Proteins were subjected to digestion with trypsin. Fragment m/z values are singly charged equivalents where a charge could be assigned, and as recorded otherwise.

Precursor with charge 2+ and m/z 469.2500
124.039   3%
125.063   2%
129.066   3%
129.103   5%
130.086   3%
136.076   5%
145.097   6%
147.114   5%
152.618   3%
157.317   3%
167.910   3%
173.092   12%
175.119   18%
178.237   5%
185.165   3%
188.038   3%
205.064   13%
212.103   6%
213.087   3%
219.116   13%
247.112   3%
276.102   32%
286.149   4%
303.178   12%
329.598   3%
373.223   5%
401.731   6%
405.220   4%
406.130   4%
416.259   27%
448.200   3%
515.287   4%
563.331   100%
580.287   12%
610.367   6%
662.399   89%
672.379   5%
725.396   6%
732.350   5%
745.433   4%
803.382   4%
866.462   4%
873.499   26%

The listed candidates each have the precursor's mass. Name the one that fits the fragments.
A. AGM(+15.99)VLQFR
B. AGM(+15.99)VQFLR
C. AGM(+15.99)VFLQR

C: AGM(+15.99)VFLQR.

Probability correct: 99%
Peak annotations: 175.119 (y1), 303.178 (y2), 416.259 (y3), 563.331 (y4), 662.399 (y5), 405.220 (y6^2), 866.462 (y7), 129.066 (b2), 276.102 (b3), 286.149 (y2-NH3), 745.433 (y6-CH4SO), 373.223 (y6-CH4SO^2), 212.103 (b3-CH4SO), 205.064 (int. GM(+15.99)), 219.116 (int. M(+15.99)V-CO), 247.112 (int. M(+15.99)V)